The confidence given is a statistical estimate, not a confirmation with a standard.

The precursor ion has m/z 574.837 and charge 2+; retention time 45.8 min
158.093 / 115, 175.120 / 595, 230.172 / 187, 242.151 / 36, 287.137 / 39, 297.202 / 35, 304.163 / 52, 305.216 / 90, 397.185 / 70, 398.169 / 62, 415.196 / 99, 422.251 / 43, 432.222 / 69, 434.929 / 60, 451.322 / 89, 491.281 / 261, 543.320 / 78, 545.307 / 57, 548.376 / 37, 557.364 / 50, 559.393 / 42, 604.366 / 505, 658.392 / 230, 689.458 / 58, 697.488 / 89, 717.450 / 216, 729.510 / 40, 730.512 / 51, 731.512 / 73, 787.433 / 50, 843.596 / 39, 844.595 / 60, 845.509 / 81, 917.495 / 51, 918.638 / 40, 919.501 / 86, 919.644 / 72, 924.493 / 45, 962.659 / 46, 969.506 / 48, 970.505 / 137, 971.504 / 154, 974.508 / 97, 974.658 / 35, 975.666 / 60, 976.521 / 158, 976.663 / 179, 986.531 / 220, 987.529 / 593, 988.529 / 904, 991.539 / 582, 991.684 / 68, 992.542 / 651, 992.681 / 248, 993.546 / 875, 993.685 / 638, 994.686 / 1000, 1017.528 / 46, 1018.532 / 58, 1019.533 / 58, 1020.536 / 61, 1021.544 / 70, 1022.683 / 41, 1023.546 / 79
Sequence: [+304.2071]-GELLQER, tentative; or [+304.2071]-GELIQER, tentative
Matched peaks, taking the likeliest candidate: 175.12 = y1 | 604.37 = b3 | 491.28 = b2 | 658.39 = y5 | 717.45 = b4 | 158.09 = y1-NH3 | 415.20 = y3-NH3 | 305.22 = whole tag | 845.51 = b5 | 432.22 = y3 | 689.46 = a4 | 545.31 = y4 | 304.16 = y2 | 787.43 = y6 | 287.14 = y2-NH3

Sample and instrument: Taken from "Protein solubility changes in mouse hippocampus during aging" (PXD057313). Sample source (organism): Mus musculus. Sample details: run type: fraction series; material: hippocampus; fraction: 27. The protein sample was treated with trypsin for digestion. The mass spectrometer used was Orbitrap Exploris 480, with HCD as the fragmentation method.